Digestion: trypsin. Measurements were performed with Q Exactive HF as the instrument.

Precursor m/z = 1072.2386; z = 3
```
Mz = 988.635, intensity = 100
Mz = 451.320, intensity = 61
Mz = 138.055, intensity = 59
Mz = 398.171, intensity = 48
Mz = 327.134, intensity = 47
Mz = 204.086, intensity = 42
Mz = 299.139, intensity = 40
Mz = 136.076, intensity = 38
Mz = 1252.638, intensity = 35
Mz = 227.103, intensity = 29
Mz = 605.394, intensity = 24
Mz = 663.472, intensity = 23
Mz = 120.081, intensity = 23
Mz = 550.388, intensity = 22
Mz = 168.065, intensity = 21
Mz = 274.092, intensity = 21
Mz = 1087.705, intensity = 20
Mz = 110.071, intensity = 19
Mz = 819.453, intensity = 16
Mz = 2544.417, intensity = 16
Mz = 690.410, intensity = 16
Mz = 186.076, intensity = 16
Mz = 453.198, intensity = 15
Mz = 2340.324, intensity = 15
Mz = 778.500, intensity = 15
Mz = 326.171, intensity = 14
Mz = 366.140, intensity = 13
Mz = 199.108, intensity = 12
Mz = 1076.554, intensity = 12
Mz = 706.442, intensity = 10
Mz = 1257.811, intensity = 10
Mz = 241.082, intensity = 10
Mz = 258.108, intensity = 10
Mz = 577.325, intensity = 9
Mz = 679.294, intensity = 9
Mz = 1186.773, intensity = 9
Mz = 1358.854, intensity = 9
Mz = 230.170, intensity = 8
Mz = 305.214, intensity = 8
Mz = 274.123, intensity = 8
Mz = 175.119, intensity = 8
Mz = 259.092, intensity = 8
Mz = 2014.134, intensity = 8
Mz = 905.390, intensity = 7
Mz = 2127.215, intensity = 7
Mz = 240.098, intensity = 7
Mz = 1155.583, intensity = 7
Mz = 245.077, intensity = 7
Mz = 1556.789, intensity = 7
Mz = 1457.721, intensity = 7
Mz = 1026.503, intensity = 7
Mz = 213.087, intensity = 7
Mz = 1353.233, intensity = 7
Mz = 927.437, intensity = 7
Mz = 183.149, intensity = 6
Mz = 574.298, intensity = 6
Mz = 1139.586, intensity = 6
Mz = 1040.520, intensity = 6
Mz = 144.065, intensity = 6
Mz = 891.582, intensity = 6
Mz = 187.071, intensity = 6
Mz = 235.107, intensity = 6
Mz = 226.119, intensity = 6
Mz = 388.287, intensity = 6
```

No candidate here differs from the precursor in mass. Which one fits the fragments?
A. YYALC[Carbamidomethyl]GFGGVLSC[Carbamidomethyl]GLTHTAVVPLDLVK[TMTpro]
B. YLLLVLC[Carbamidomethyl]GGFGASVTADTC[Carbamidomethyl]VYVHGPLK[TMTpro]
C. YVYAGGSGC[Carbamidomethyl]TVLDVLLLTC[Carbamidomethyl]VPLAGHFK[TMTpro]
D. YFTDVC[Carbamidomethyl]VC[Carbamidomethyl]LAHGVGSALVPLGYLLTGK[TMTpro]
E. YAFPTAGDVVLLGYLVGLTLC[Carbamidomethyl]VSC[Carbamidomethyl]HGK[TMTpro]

A = YYALC[Carbamidomethyl]GFGGVLSC[Carbamidomethyl]GLTHTAVVPLDLVK[TMTpro]. How many b and y ions does each candidate match? 16 for A, 1 for B, 1 for C, 1 for D and 2 for E.

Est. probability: 99%
Assigned peaks: Imm-H = 110.07; Imm-F = 120.08; Imm-Y = 136.08; int YA = 235.11; int LC[Carbamidomethyl] = 274.12; a2+ = 299.14; tag ion = 305.21; int PLD = 326.17; b2+ = 327.13; b3+ = 398.17; y1+ = 451.32; y2+ = 550.39; y3+ = 663.47; y4+ = 778.50; y5+ = 891.58; y6+ = 988.64; y7+ = 1087.71; y8+ = 1186.77; y9+ = 1257.81; y10+ = 1358.85; y16+ = 2014.13; y17+ = 2127.22; y20+ = 2340.32; y22+ = 2544.42